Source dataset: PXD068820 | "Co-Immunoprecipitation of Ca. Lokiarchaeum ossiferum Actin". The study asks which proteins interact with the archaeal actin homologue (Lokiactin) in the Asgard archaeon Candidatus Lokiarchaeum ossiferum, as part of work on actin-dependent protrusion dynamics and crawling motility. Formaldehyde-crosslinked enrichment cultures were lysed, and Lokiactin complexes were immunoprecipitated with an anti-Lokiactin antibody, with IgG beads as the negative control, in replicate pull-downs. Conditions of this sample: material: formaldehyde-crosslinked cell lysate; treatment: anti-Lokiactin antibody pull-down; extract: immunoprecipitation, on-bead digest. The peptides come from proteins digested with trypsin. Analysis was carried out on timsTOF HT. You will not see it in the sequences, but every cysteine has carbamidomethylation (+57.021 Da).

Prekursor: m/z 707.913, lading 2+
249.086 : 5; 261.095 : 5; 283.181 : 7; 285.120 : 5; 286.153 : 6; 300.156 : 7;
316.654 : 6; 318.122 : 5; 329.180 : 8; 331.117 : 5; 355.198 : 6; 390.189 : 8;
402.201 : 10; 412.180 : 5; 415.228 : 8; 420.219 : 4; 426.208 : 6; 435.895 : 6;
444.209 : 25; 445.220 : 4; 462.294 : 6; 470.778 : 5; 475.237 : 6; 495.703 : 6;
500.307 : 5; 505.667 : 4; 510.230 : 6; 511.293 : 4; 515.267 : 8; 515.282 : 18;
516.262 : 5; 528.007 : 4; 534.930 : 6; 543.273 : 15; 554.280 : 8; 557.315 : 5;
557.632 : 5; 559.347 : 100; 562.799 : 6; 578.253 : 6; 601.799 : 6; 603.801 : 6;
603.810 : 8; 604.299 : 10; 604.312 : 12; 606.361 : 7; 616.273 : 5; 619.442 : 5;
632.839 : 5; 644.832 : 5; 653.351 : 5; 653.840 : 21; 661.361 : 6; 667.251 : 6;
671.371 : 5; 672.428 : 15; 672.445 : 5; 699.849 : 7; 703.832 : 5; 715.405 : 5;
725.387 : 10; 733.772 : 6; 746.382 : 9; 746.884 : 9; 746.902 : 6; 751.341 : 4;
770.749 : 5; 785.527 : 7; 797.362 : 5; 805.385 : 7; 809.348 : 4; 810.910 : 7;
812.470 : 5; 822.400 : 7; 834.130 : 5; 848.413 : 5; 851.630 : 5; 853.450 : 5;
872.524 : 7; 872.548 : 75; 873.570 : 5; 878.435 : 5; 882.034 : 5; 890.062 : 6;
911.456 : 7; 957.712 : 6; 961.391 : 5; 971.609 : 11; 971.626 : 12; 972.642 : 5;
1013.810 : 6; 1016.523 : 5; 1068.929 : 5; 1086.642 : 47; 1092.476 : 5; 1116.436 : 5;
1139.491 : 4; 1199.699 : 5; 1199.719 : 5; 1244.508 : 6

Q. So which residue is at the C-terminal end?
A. Lysine (K).

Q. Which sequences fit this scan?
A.
#1 SGALDVSIIPTLTK (prob. 99%)

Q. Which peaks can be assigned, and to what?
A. 559.347 -> y5, 872.548 -> y8, 1086.642 -> y10, 444.209 -> b5, 515.282 -> a6, 543.273 -> b6, 672.428 -> y6, 971.609 -> y9, 725.387 -> b8-H2O, 329.180 -> b4, 300.156 -> internal ALD, 462.294 -> y4, 1199.719 -> y11

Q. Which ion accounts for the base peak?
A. m/z: 559.347 | Ion: y5 | Description: the last 5 residues (PTLTK), charge 1+